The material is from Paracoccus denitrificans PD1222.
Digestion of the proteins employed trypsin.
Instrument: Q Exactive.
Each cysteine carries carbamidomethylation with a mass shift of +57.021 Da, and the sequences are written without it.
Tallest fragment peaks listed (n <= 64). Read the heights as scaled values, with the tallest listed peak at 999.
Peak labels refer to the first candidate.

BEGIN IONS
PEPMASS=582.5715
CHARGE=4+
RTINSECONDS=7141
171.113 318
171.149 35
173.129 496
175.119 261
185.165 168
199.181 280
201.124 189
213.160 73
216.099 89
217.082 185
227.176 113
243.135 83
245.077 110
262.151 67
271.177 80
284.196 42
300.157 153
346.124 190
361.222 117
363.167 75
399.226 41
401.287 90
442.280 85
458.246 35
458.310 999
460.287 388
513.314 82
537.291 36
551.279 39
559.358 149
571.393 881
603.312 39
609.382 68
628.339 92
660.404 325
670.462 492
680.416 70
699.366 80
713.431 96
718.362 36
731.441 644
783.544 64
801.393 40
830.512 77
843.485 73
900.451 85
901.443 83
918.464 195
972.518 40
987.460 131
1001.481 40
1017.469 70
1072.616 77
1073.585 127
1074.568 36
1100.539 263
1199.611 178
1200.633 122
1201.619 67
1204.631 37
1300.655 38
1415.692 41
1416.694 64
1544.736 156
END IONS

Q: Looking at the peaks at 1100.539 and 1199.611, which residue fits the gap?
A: Here the gap is 99.072, a match for valine (V) with its residue mass of 99.068.

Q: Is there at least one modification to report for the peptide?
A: No, there is none to report.

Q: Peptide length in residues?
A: 21 amino acid residues.

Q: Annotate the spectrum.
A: 175.119 (y1+) | 401.287 (y3+) | 458.310 (y4+) | 571.393 (y5+) | 670.462 (y6+) | 783.544 (y7+) | 171.113 (b2+) | 300.157 (b3+) | 399.226 (b4+) | 801.393 (b7+) | 987.460 (b9+) | 1100.539 (b10+) | 1199.611 (b11+) | 1300.655 (b12+) | 1415.692 (b13+) | 1544.736 (b14+) | 271.177 (y2-NH3+) | 185.165 (LV-CO internal) | 199.181 (LI-CO internal) | 213.160 (LV internal) | 217.082 (TD internal) | 227.176 (LI internal) | 243.135 (EL internal) | 245.077 (DE internal) | 284.196 (IGL internal) | 346.124 (TDE internal) | 1416.694 (b13+ M+1)

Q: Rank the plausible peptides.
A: VAEVMDRGELVTDEIVIGLIR (0.99)
Likely also present: SITNFIGNAVATVVVSR/3 at m/z 583.33, with 201.124 (b2+) | 262.151 (y2+) | 361.222 (y3+) | 460.287 (y4+) | 559.358 (y5+) | 660.404 (y6+) | 731.441 (y7+) | 830.512 (y8+) | 918.464 (b9+) | 1072.616 (y11+)